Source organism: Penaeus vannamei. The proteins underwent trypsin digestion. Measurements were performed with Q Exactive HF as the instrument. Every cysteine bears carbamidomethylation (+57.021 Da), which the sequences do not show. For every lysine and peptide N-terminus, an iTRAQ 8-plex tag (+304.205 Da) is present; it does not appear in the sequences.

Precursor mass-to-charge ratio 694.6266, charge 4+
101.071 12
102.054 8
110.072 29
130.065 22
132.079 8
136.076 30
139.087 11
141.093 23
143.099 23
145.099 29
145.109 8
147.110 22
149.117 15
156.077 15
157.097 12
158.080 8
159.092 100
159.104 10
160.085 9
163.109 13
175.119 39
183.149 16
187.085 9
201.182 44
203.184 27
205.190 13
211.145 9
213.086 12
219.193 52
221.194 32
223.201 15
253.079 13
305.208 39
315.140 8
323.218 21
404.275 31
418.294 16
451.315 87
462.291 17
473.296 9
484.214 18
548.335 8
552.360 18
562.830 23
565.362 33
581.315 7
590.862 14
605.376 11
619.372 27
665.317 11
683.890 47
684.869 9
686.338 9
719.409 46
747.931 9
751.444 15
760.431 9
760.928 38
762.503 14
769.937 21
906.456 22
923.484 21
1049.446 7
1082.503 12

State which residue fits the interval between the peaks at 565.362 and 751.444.
Observed 186.082, residue mass 186.079, matched to tryptophan (W).

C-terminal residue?
Lysine, symbol K.

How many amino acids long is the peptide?
The peptide has 16 residues.

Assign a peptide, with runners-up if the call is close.
* KADSNLEATWQGDWNK (confident, 99%)

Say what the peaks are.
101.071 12 immonium Q
102.054 8 immonium E
110.072 29 unknown
130.065 22 unknown
132.079 8 unknown
136.076 30 unknown
139.087 11 unknown
141.093 23 unknown
143.099 23 unknown
145.099 29 unknown
145.109 8 unknown
147.110 22 unknown
149.117 15 unknown
156.077 15 unknown
157.097 12 unknown
158.080 8 unknown
159.092 100 immonium W
159.104 10 unknown
160.085 9 unknown
163.109 13 unknown
175.119 39 unknown
183.149 16 unknown
187.085 9 unknown
201.182 44 unknown
203.184 27 unknown
205.190 13 unknown
211.145 9 unknown
213.086 12 unknown
219.193 52 unknown
221.194 32 unknown
223.201 15 unknown
253.079 13 unknown
305.208 39 unknown
315.140 8 unknown
323.218 21 unknown
404.275 31 unknown
418.294 16 unknown
451.315 87 y_1
462.291 17 b_3²⁺
473.296 9 unknown
484.214 18 unknown
548.335 8 y_2-NH3
552.360 18 unknown
562.830 23 b_5²⁺
565.362 33 y_2
581.315 7 unknown
590.862 14 unknown
605.376 11 unknown
619.372 27 b_6²⁺
665.317 11 unknown
683.890 47 b_7²⁺
684.869 9 unknown
686.338 9 unknown
719.409 46 b_8²⁺
747.931 9 unknown
751.444 15 y_3
760.431 9 unknown
760.928 38 b_9-H2O²⁺
762.503 14 unknown
769.937 21 b_9²⁺
906.456 22 y_5-NH3
923.484 21 y_5
1049.446 7 unknown
1082.503 12 unknown

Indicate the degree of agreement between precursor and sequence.
m/z (calc) = 694.6262; error = +0.6 ppm.

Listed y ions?
y1, y2, y3 and y5.